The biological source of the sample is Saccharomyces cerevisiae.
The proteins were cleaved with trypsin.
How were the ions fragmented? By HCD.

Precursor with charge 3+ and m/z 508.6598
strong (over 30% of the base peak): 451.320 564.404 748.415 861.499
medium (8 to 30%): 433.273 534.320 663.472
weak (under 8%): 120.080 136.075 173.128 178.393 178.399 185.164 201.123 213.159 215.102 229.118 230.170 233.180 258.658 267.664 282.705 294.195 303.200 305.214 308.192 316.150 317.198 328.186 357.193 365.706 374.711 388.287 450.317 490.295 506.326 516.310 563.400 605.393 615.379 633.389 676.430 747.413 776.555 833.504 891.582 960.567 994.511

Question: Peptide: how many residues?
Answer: 8 residues long.

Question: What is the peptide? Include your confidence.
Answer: [TMTpro]-QTVDLVLK[TMTpro] (high)

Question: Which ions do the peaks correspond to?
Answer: b4+ 748.42; y2+ 564.40; y1+ 451.32; b5+ 861.50; b2+ 534.32; b1+ 433.27; y3+ 663.47; b3+ 633.39; b2-H2O+ 516.31; b6+ 960.57; tag ion 305.21; TV internal 201.12; LV-CO internal 185.16; a5+ 833.50; TVD internal 316.15; VD internal 215.10; y5+ 891.58; DL internal 229.12; LV internal 213.16; a3+ 605.39; y4+ 776.56; y2++ 282.71; b3-H2O+ 615.38; TV-CO internal 173.13; VDL internal 328.19; a2+ 506.33

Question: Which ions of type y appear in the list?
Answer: y1, y2, y3, y4 and y5.

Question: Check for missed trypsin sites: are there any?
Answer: Zero.

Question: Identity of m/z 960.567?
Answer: That peak, m/z 960.567, is b6+: the first 6 residues (QTVDLV), charge 1+.